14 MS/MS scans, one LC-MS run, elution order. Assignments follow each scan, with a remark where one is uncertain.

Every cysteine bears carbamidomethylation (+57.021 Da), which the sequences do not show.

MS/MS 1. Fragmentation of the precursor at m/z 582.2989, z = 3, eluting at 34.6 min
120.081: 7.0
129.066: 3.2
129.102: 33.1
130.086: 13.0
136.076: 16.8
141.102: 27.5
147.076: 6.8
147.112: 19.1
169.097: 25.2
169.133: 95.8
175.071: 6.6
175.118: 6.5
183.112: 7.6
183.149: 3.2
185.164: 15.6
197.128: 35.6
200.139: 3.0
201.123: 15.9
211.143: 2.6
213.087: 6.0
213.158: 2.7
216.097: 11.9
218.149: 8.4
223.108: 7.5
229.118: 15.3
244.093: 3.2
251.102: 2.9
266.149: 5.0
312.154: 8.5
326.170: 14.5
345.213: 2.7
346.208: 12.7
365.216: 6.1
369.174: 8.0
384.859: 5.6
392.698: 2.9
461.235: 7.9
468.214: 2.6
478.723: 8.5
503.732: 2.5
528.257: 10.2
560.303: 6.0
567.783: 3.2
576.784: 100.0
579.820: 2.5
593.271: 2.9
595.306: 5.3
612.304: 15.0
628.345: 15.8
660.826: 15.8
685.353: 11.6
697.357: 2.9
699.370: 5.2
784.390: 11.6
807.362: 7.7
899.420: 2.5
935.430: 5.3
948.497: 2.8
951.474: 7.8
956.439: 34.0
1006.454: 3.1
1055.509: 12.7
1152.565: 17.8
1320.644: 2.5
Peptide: IDPVPAPVGDSHVDGAAK [very high, 99%]
Mass error: -2.5 ppm
Share of listed intensity explained: 77%
Taxon: Homo sapiens
Neutral mass: 1743.875 Da
Peak labels:
147.112,y1 +K
218.149,y2 +A
346.208,y4 +GA
461.235,y5 +D
560.303,y6 +V
697.357,y7 +H
784.390,y8 +S
392.698,y8++
899.420,y9 +D
956.439,y10 +G
478.723,y10++
1055.509,y11 +V
528.257,y11++
1152.565,y12 +P
576.784,y12++
612.304,y13++ +A
1320.644,y14 +P
660.826,y14++
229.118,b2 +ID
326.170,b3 +P
129.102,y1-H2O
130.086,y1-NH3
200.139,y2-H2O
567.783,y12-H2O++
201.123,a2
129.066,internal GA
141.102,internal PA-CO
169.097,internal PA
169.133,internal PV-CO
197.128,internal PV
213.087,internal DP
244.093,internal DGA
266.149,internal PAP
312.154,internal DPV
365.216,internal PVPA
369.174,internal PVGD

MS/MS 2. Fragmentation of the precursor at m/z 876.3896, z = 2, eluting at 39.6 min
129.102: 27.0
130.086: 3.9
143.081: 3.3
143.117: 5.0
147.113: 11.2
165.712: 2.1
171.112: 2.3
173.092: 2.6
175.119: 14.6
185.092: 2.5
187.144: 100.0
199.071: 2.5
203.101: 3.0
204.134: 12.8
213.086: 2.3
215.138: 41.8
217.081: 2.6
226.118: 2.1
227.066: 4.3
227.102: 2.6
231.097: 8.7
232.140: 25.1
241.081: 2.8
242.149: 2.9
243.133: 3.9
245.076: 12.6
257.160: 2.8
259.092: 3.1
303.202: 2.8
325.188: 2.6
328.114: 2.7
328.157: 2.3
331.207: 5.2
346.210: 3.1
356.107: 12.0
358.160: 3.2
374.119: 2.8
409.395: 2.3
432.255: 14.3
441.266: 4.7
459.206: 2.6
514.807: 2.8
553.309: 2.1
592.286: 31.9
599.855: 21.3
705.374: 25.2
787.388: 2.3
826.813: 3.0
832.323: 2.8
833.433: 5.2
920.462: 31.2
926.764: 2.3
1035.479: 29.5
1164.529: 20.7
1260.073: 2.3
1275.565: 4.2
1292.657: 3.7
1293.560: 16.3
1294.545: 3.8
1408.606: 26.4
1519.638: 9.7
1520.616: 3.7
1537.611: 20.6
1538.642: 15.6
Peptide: TLEDEEDSQICTVGR [very high, 99%]
Mass error: -1.9 ppm
Share of listed intensity explained: 71%
Taxon: Homo sapiens
Neutral mass: 1750.765 Da
Peak labels:
175.119,y1 +R
232.140,y2 +G
331.207,y3 +V
432.255,y4 +T
592.286,y5 +C
705.374,y6 +I
833.433,y7 +Q
920.462,y8 +S
1035.479,y9 +D
1164.529,y10 +E
1293.560,y11 +E
1408.606,y12 +D
215.138,b2 +TL
459.206,b4 +ED
832.323,b7 +EED
1520.616,b13
1275.565,y11-H2O
1519.638,y13-H2O
187.144,a2
217.081,internal ED-CO
227.066,internal ED-H2O
231.097,internal EE-CO
241.081,internal EE-H2O
242.149,internal QI
243.133,internal LE
245.076,internal ED
259.092,internal EE
356.107,internal EDE-H2O
358.160,internal LED
374.119,internal EDE

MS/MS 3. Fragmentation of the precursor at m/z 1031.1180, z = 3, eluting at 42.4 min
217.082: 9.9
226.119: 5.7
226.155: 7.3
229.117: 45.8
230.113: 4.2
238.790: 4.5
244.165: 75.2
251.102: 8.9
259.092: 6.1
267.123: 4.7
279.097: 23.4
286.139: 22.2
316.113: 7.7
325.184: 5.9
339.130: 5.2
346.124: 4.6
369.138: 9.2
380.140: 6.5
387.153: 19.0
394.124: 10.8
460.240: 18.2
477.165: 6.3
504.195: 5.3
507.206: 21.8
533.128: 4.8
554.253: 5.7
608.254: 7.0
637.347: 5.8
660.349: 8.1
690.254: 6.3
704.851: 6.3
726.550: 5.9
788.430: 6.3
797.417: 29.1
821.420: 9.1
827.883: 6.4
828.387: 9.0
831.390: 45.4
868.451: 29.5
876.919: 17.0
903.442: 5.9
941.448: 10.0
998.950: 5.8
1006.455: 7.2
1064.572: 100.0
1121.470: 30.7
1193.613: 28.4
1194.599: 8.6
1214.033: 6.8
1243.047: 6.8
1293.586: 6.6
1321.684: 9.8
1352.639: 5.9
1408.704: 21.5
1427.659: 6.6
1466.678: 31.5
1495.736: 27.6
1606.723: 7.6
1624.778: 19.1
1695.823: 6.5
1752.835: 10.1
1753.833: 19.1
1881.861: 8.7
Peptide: LDYDTGSEEAEEGAESSQEPVAHTVSEPK [very high, 99%]
Mass error: -3.4 ppm
Share of listed intensity explained: 67%
Taxon: Homo sapiens
Neutral mass: 3090.332 Da
Peak labels:
244.165,y2 +PK
460.240,y4 +SE
660.349,y6 +TV
797.417,y7 +H
868.451,y8 +A
1064.572,y10 +PV
1193.613,y11 +E
1321.684,y12 +Q
1408.704,y13 +S
704.851,y13++
1495.736,y14 +S
1624.778,y15 +E
1695.823,y16 +A
1752.835,y17 +G
876.919,y17++
1881.861,y18 +E
941.448,y18++
1214.033,y23++
229.117,b2 +LD
507.206,b4 +YD
608.254,b5 +T
226.155,y2-H2O
217.082,internal DT
251.102,internal DY-CO
259.092,internal EE
279.097,internal DY
316.113,internal EEG
346.124,internal SEE
387.153,internal AEEG
394.124,internal DYD
1753.833,y17 M+1

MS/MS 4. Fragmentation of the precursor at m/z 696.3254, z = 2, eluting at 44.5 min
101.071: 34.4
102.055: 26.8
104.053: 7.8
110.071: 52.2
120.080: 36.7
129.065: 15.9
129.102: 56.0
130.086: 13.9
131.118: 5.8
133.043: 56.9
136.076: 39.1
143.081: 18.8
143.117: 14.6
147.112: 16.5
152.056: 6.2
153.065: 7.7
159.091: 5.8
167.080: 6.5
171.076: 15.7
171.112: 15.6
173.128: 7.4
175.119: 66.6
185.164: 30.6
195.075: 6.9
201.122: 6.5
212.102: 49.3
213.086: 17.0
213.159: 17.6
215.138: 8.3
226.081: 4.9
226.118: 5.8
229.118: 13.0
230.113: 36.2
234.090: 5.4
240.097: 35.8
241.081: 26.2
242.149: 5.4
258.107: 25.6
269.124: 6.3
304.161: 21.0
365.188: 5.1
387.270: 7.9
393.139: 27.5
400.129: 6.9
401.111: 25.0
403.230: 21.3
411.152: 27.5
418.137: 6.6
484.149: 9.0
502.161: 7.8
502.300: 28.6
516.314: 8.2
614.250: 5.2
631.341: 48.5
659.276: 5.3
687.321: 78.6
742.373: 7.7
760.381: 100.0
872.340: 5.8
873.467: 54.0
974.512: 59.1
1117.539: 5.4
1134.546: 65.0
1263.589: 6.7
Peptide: QECTLEEVVER [very high, 99%]
Mass error: -2.6 ppm
Share of listed intensity explained: 60%
Taxon: Homo sapiens
Neutral mass: 1390.636 Da
Peak labels:
175.119,y1 +R
304.161,y2 +E
403.230,y3 +V
502.300,y4 +V
631.341,y5 +E
760.381,y6 +E
873.467,y7 +L
974.512,y8 +T
1134.546,y9 +C
1263.589,y10 +E
258.107,b2 +QE
418.137,b3 +C
742.373,y6-H2O
240.097,b2-H2O
241.081,b2-NH3
400.129,b3-H2O
401.111,b3-NH3
502.161,b4-NH3
872.340,b7-H2O
101.071,a1
230.113,a2
687.321,parent-H2O++
201.122,internal EV-CO
215.138,internal TL
229.118,internal EV
102.055,imm E
133.043,imm C(cam)

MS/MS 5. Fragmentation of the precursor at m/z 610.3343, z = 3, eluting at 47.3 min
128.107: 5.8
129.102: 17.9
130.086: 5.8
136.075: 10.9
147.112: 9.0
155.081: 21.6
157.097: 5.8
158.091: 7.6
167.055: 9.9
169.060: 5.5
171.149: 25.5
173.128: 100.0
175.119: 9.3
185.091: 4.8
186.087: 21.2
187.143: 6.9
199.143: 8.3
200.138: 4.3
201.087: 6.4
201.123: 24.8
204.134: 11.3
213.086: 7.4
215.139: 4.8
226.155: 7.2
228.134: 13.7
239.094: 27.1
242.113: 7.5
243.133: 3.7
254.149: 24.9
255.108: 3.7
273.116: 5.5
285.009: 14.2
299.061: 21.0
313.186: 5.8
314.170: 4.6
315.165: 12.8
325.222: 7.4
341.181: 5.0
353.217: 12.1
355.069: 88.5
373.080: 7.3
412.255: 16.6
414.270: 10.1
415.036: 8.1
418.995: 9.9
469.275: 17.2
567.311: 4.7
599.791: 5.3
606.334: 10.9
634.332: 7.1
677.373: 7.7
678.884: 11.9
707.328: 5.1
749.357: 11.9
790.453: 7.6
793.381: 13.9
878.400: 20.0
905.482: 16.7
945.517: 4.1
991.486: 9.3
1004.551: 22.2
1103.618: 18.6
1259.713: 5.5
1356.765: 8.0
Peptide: SINASPGVVVDIAHGPPAK [very high, 99%]
Mass error: -1.8 ppm
Share of listed intensity explained: 45%
Taxon: Homo sapiens
Neutral mass: 1827.981 Da
Peak labels:
147.112,y1 +K
412.255,y4 +PPA
469.275,y5 +G
606.334,y6 +H
677.373,y7 +A
790.453,y8 +I
905.482,y9 +D
1004.551,y10 +V
1103.618,y11 +V
1259.713,y13 +GV
1356.765,y14 +P
678.884,y14++
201.123,b2 +SI
315.165,b3 +N
129.102,y1-H2O
130.086,y1-NH3
200.138,y2-H2O
173.128,a2
242.113,internal SPG
254.149,internal PGV
255.108,internal NAS-H2O
273.116,internal NAS
314.170,internal VVD
341.181,internal SPGV
353.217,internal PGVV
567.311,internal PGVVVD

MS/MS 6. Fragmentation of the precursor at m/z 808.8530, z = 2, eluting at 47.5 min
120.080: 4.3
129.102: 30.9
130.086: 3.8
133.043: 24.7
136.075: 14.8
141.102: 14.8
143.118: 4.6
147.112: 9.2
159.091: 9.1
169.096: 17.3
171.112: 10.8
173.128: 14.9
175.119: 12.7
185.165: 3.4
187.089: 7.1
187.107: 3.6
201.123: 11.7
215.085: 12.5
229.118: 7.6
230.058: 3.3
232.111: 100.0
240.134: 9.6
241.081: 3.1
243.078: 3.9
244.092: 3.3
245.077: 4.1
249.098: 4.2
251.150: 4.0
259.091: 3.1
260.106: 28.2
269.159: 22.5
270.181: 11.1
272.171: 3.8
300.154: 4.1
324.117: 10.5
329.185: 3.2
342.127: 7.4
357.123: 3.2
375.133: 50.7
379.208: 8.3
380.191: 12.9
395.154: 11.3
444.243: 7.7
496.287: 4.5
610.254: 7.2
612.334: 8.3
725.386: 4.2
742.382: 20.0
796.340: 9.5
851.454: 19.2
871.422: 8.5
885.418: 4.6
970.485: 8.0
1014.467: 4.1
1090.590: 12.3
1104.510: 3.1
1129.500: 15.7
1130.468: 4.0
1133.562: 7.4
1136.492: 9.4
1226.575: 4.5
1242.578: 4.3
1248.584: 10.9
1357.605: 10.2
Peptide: CVDIDECTQVQHL [very high, 99%]
Mass error: -3.5 ppm
Share of listed intensity explained: 45%
Taxon: Homo sapiens
Neutral mass: 1615.691 Da
Peak labels:
269.159,y2 +HL
496.287,y4 +VQ
725.386,y6 +TQ
885.418,y7 +C
1014.467,y8 +E
1129.500,y9 +D
1242.578,y10 +I
1357.605,y11 +D
260.106,b2 +CV
375.133,b3 +D
251.150,y2-H2O
379.208,y3-H2O
380.191,y3-NH3
357.123,b3-H2O
133.043,a1
232.111,a2
201.123,internal DI-CO
229.118,internal DI
245.077,internal DE

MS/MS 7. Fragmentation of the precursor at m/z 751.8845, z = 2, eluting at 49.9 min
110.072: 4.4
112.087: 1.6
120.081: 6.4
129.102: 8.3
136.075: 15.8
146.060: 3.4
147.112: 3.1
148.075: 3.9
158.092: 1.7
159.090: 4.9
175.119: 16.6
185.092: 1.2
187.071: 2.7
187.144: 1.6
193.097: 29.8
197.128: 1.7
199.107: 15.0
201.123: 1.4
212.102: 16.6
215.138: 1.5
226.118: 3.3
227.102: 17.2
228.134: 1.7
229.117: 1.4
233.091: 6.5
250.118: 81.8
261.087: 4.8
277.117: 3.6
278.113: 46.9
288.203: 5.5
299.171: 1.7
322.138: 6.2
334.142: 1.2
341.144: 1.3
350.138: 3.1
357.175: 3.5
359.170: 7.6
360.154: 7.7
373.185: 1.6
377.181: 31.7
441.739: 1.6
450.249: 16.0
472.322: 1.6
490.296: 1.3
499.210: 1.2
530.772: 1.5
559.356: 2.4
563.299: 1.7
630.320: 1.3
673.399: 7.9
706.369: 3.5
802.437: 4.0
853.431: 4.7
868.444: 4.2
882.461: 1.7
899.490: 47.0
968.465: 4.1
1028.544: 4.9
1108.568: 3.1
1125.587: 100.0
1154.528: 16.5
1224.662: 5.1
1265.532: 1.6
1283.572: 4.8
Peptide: NYVPEPENSALLR picked at isotope +1 [high, 90%]
Share of listed intensity explained: 73%
Taxon: Homo sapiens
Neutral mass: 1501.754 Da (M+1 peak)
Peak labels:
175.119,y1 +R
288.203,y2 +L
472.322,y4 +AL
559.356,y5 +S
673.399,y6 +N
802.437,y7 +E
899.490,y8 +P
450.249,y8++
1028.544,y9 +E
1125.587,y10 +P
563.299,y10++
1224.662,y11 +V
278.113,b2 +NY
377.181,b3 +V
158.092,y1-NH3
882.461,y8-NH3
441.739,y8-NH3++
1108.568,y10-NH3
261.087,b2-NH3
359.170,b3-H2O
360.154,b3-NH3
250.118,a2
197.128,internal VP
199.107,internal PE-CO
227.102,internal PE
341.144,internal PEN
499.210,internal PENSA
112.087,imm R-NH3
136.075,imm Y

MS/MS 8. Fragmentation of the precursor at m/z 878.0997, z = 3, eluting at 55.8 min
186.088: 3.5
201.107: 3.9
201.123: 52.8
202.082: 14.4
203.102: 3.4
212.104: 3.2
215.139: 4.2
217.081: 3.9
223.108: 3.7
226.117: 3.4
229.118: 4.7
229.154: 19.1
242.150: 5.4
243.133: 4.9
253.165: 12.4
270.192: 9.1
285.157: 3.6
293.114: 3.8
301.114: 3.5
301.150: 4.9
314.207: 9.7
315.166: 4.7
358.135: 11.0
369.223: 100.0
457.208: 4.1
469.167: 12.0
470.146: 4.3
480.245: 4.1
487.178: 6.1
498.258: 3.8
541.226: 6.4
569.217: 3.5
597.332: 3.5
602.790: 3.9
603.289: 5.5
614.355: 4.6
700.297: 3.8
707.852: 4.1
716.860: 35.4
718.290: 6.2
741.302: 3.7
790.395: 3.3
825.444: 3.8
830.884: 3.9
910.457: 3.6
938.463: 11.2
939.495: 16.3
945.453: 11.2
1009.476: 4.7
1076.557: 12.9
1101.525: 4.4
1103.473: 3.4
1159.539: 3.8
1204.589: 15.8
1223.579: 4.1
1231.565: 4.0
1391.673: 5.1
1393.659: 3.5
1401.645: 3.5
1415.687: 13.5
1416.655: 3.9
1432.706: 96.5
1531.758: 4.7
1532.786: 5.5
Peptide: SLLSNVEGDNAVPMQHNNRPTQPL picked at isotope +1 [high, 85%]; or another sequence or form [very low, 15%]
Share of listed intensity explained: 53%
Taxon: Homo sapiens
Neutral mass: 2631.277 Da (M+1 peak)
Peak labels:
229.154,y2 +PL
825.444,y7
939.495,y8 +N
1076.557,y9 +H
1432.706,y12 +PMQ
716.860,y12++
1531.758,y13 +V
1009.476,y18++
1159.539,y21++ +SNV
201.123,b2 +SL
314.207,b3 +L
614.355,b6 +SNV
1415.687,y12-NH3
707.852,y12-H2O++
498.258,b5-NH3
597.332,b6-NH3
186.088,internal NA
202.082,internal SN
226.117,internal QP
229.118,internal VE
285.157,internal NAV
301.114,internal DNA
301.150,internal SNV
315.166,internal LSN
358.135,internal GDNA

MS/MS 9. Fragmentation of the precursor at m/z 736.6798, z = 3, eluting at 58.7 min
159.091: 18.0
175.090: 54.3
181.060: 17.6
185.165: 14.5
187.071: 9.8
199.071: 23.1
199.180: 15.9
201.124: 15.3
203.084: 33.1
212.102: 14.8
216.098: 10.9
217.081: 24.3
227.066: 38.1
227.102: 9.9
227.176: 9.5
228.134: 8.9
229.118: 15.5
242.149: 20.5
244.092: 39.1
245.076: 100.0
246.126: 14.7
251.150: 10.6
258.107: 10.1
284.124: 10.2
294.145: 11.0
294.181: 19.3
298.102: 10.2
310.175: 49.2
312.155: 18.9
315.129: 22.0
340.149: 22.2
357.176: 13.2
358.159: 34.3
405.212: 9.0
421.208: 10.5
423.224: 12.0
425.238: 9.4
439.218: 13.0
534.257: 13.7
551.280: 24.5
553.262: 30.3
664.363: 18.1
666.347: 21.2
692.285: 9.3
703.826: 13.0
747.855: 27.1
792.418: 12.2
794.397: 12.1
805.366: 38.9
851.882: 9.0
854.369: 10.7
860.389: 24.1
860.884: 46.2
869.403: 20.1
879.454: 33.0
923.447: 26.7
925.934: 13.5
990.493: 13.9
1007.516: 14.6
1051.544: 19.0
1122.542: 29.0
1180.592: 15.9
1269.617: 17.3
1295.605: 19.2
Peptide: EDLLQDAQDEKEQLNEYK [very high, 99%]
Mass error: -2.5 ppm
Share of listed intensity explained: 61%
Taxon: Homo sapiens
Neutral mass: 2207.018 Da
Peak labels:
310.175,y2 +YK
439.218,y3 +E
553.262,y4 +N
666.347,y5 +L
794.397,y6 +Q
923.447,y7 +E
1051.544,y8 +K
1180.592,y9 +E
1295.605,y10 +D
747.855,y12++ +AQ
805.366,y13++ +D
869.403,y14++ +Q
925.934,y15++ +L
245.076,b2 +ED
358.159,b3 +L
421.208,y3-H2O
703.826,y11-NH3++
860.389,y14-H2O++
860.884,y14-NH3++
227.066,b2-H2O
340.149,b3-H2O
217.081,a2
187.071,internal DA
199.180,internal LL-CO
201.124,internal DL-CO
216.098,internal QD-CO
227.176,internal LL
228.134,internal LN
229.118,internal DL
242.149,internal LQ
244.092,internal QD
258.107,internal EQ
315.129,internal QDA
357.176,internal LQD

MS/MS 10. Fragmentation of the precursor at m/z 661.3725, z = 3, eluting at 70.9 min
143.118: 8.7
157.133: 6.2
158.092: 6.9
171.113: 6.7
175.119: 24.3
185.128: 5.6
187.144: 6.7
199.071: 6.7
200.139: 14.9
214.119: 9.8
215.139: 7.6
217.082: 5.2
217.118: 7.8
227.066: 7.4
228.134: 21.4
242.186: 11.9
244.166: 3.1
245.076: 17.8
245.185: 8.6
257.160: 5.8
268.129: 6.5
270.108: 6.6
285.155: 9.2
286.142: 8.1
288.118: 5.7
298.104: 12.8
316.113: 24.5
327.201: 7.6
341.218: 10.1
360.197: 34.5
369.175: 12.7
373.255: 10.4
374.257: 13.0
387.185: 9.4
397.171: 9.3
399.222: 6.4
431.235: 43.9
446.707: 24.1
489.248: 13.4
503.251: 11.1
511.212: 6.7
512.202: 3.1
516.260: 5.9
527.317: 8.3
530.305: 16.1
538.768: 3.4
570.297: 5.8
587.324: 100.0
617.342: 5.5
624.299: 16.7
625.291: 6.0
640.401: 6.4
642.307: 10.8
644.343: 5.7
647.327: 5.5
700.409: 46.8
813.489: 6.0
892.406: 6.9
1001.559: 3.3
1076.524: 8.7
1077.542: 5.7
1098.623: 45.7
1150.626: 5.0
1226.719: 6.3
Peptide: EDAVNILKPSTIIGVAGAGR picked at isotope +1 [high, 90%]
Share of listed intensity explained: 72%
Taxon: Homo sapiens
Neutral mass: 1981.096 Da (M+1 peak)
Peak labels:
175.119,y1 +R
360.197,y4 +GAG
431.235,y5 +A
530.305,y6 +V
587.324,y7 +G
700.409,y8 +I
813.489,y9 +I
1098.623,y12 +PST
1226.719,y13 +K
245.076,b2 +ED
316.113,b3 +A
642.307,b6 +VNI
158.092,y1-NH3
570.297,y7-NH3
227.066,b2-H2O
298.104,b3-H2O
397.171,b4-H2O
511.212,b5-H2O
512.202,b5-NH3
624.299,b6-H2O
217.082,a2
288.118,a3
143.118,internal AV-CO
171.113,internal AV
187.144,internal TI-CO
200.139,internal NI-CO
214.119,internal VN
215.139,internal TI
228.134,internal NI
242.186,internal LK
285.155,internal AVN
286.142,internal DAV
327.201,internal VNI
341.218,internal NIL
399.222,internal PSTI

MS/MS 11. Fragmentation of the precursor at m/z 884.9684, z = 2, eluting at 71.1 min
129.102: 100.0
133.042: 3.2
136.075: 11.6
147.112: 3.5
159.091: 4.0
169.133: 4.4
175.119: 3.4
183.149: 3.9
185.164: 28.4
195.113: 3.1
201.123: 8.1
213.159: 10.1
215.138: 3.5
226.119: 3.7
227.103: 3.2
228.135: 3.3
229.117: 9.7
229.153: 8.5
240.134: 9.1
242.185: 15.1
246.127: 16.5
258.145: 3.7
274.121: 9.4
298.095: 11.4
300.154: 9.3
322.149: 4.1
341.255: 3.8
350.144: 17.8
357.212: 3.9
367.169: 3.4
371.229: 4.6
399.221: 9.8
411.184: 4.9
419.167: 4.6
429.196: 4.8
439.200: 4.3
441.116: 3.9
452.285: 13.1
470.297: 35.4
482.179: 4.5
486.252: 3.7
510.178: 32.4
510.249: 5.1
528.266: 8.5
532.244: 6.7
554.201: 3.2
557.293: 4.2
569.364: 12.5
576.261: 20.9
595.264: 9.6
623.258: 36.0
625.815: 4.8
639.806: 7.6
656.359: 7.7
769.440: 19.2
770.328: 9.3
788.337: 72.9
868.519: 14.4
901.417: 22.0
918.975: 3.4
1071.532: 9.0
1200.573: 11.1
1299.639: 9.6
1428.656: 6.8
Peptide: VLKEVEAVIPDHCIF [very high, 99%]
Mass error: -0.4 ppm
Share of listed intensity explained: 67%
Taxon: Homo sapiens
Neutral mass: 1767.922 Da
Peak labels:
439.200,y3 +CIF
576.261,y4 +H
788.337,y6 +PD
901.417,y7 +I
1071.532,y9 +AV
1200.573,y10 +E
1299.639,y11 +V
213.159,b2 +VL
341.255,b3 +K
470.297,b4 +E
569.364,b5 +V
769.440,b7 +EA
868.519,b8 +V
770.328,y6-H2O
452.285,b4-H2O
185.164,a2
201.123,internal EV-CO
229.117,internal EV
240.134,internal KE-H2O
242.185,internal LK
246.127,internal CI-CO
258.145,internal KE
274.121,internal CI
298.095,internal HC
300.154,internal VEA
350.144,internal PDH
357.212,internal KEV
371.229,internal LKE
399.221,internal VEAV
429.196,internal EVEA
486.252,internal KEVE
510.178,internal PDHC
623.258,internal PDHCI
133.042,imm C(cam)

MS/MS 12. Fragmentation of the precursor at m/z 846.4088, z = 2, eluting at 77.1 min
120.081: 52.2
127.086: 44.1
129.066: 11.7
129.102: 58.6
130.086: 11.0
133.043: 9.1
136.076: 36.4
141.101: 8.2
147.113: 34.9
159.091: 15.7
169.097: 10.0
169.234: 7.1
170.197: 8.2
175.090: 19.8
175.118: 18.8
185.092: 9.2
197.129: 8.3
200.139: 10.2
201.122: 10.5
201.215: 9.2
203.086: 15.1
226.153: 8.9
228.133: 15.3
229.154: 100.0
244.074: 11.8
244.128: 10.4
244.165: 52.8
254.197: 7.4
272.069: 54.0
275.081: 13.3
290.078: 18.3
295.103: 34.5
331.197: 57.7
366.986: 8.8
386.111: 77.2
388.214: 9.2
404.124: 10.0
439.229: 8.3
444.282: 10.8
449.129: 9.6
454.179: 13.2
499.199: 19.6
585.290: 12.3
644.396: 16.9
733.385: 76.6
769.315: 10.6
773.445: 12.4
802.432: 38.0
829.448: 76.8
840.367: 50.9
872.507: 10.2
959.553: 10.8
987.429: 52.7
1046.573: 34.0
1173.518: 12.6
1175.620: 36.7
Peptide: ECNLESSVESIISPK [very high, 99%]
Mass error: -3.1 ppm
Share of listed intensity explained: 39%
Taxon: Homo sapiens
Neutral mass: 1690.803 Da
Peak labels:
147.113,y1 +K
244.165,y2 +P
331.197,y3 +S
444.282,y4 +I
644.396,y6 +SI
773.445,y7 +E
872.507,y8 +V
959.553,y9 +S
1046.573,y10 +S
1175.620,y11 +E
290.078,b2 +EC
404.124,b3 +N
129.102,y1-H2O
130.086,y1-NH3
226.153,y2-H2O
272.069,b2-H2O
386.111,b3-H2O
499.199,b4-H2O
133.043,imm C(cam)

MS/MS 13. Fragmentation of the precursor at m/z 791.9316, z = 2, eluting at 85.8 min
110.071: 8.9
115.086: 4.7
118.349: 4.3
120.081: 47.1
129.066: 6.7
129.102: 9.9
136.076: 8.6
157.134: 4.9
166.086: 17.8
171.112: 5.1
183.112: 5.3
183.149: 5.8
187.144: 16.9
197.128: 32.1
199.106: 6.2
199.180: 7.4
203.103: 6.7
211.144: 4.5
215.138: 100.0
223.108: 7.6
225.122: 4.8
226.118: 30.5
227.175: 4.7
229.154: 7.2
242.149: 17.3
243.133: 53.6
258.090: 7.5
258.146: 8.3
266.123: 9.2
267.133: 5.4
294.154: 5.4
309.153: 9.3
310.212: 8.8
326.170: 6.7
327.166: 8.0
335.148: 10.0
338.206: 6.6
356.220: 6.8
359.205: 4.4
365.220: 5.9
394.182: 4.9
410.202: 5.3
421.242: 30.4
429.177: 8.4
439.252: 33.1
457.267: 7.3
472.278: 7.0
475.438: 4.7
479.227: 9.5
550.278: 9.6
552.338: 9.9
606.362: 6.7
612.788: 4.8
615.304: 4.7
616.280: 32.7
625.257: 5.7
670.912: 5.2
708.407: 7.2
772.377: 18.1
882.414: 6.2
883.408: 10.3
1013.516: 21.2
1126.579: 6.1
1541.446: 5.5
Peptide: EILTLLQGVHQGAGF [very high, 99%]
Mass error: -1.8 ppm
Share of listed intensity explained: 57%
Taxon: Homo sapiens
Neutral mass: 1581.849 Da
Peak labels:
166.086,y1 +F
223.108,y2 +G
479.227,y5 +QGA
616.280,y6 +H
772.377,y8 +GV
1013.516,y10 +LQ
1126.579,y11 +L
243.133,b2 +EI
356.220,b3 +L
457.267,b4 +T
883.408,y9-NH3
225.122,b2-H2O
338.206,b3-H2O
439.252,b4-H2O
552.338,b5-H2O
215.138,a2
129.066,internal GA
199.180,internal IL-CO
227.175,internal IL
242.149,internal LQ
266.123,internal HQ
294.154,internal GVH
394.182,internal HQGA
110.071,imm H
120.081,imm F

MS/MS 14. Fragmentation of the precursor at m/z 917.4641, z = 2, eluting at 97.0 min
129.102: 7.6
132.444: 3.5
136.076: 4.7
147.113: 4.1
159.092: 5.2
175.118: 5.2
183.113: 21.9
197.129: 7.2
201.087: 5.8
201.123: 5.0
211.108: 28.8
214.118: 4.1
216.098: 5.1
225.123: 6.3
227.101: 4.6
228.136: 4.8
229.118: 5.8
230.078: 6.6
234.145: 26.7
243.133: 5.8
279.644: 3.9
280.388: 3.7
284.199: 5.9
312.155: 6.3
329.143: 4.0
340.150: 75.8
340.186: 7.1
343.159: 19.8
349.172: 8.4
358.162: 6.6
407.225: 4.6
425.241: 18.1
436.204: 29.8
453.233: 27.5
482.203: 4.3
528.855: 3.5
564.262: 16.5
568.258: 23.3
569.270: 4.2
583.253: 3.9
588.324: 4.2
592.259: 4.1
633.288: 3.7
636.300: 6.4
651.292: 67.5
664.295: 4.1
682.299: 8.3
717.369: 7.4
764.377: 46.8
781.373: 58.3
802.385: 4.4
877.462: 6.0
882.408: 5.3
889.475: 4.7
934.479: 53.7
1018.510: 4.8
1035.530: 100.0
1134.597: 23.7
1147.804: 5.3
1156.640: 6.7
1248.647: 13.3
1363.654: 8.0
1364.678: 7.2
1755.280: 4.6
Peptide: Q(deam)VELDNVTGLLSQSDSK [moderate, 80%]; or QVELDNVTGLLSQSDSK picked at isotope +1 [very low, 10%]
Taxon: Homo sapiens
Neutral mass: 1832.914 Da
Peak labels, assuming the first:
147.113,y1 +K
234.145,y2 +S
349.172,y3 +D
436.204,y4 +S
564.262,y5 +Q
651.292,y6 +S
764.377,y7 +L
877.462,y8 +L
934.479,y9 +G
1035.530,y10 +T
1134.597,y11 +V
1248.647,y12 +N
229.118,b2 +Q(deam)V
358.162,b3 +E
129.102,y1-H2O
633.288,y6-H2O
1018.510,y10-NH3
211.108,b2-H2O
340.150,b3-H2O
453.233,b4-H2O
568.258,b5-H2O
682.299,b6-H2O
781.373,b7-H2O
201.123,a2
214.118,internal NV
216.098,internal SQ
225.123,internal EL-H2O
230.078,internal DN
243.133,internal EL
284.199,internal GLL
329.143,internal DNV
343.159,internal LDN

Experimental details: Sample origin: Homo sapiens. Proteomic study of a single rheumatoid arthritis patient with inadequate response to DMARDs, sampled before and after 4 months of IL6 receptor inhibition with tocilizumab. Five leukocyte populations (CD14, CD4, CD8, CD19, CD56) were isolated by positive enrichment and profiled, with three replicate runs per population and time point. Sample conditions: clinical group: rheumatoid arthritis; material: CD14+ monocytes; treatment: tocilizumab; time: 4 months; method: LC-MS/MS Q Exactive. Peptide fragmentation: HCD.